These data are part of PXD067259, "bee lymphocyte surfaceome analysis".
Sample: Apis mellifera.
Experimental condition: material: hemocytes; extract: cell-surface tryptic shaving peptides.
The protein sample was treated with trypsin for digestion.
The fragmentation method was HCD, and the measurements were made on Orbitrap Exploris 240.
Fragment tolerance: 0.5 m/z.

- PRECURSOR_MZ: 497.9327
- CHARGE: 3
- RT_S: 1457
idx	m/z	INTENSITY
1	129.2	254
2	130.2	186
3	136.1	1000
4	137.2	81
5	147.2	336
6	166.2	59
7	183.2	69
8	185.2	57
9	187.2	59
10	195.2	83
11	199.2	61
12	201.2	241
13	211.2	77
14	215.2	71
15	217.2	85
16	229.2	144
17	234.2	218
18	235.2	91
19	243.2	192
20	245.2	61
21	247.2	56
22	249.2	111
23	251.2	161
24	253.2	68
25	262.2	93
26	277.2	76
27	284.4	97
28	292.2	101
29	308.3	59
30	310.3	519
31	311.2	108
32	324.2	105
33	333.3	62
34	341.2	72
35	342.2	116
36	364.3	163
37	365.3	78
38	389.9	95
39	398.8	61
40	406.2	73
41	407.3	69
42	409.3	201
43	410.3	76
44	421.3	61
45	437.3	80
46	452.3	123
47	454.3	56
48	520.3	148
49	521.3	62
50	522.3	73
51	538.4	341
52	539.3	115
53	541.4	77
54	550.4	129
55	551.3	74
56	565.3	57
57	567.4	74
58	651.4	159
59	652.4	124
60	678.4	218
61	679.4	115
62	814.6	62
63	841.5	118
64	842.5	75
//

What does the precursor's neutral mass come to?
That works out to 1490.776 Da: (m/z − 1.00728) × 3.

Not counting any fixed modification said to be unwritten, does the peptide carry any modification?
No, nothing to report.

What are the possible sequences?
ILHGEQYIEVYK
Conf.: firm

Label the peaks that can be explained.
129.2: y1-H2O | 136.1: immonium Y | 147.2: y1 | 199.2: a2 | 211.2: b4++ | 292.2: y2-H2O | 310.3: y2 | 364.3: b3 | 409.3: y3 | 410.3: y3 iso1 | 520.3: y4-H2O | 522.3: a5 | 538.4: y4 | 539.3: y4 iso1 | 550.4: b5 | 651.4: y5 | 678.4: b6 | 679.4: b6 iso1 | 814.6: y6 | 841.5: b7 | 842.5: b7 iso1

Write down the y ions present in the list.
y1, y2, y3, y4, y5 and y6.

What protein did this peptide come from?
Peroxisomal multifunctional enzyme type 2 (LOC409986, A0A7M7H4U4), residues 391 to 402.